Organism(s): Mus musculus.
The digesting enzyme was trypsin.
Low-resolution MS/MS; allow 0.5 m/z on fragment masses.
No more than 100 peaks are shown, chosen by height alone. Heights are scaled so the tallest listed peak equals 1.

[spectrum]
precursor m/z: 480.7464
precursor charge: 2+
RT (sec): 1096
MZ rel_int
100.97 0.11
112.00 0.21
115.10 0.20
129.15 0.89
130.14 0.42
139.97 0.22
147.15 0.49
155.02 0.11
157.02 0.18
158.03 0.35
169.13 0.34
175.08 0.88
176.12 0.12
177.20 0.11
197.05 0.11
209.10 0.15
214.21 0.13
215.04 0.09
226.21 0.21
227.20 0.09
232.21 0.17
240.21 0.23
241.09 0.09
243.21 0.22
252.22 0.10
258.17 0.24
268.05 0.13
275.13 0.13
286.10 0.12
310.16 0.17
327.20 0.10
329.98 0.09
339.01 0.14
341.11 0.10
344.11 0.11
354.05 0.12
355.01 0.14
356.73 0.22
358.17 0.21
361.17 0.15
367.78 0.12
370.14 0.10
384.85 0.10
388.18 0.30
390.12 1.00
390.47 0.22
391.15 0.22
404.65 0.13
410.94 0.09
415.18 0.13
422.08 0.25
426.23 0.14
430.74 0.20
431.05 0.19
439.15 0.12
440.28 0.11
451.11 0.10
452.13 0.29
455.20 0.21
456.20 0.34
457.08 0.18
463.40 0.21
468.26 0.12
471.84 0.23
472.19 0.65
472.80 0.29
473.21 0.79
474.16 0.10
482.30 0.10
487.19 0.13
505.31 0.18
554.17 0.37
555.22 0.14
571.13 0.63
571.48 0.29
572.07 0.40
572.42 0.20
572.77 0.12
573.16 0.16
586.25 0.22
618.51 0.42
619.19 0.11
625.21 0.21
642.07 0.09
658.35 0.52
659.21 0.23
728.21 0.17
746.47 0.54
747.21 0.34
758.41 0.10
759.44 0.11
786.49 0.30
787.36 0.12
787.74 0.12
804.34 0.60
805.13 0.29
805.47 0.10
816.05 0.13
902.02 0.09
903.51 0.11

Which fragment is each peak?
175.08: y1 +R | 390.12: y3 +SQ | 505.31: y4 +D | 747.21: y6 +LE | 804.34: y7 +G | 214.21: b2 +RG | 327.20: b3 +L | 456.20: b4 +E | 571.13: b5 +D | 658.35: b6 +S | 786.49: b7 +Q | 157.02: y1-H2O | 197.05: b2-NH3 | 310.16: b3-NH3 | 439.15: b4-NH3 | 129.15: a1 | 471.84: p-H2O++ | 659.21: b6 isotope | 787.36: b7 isotope

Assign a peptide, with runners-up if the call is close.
{"RGLEDSQR": "99%"}

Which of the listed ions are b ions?
b2, b3, b4, b5, b6 and b7.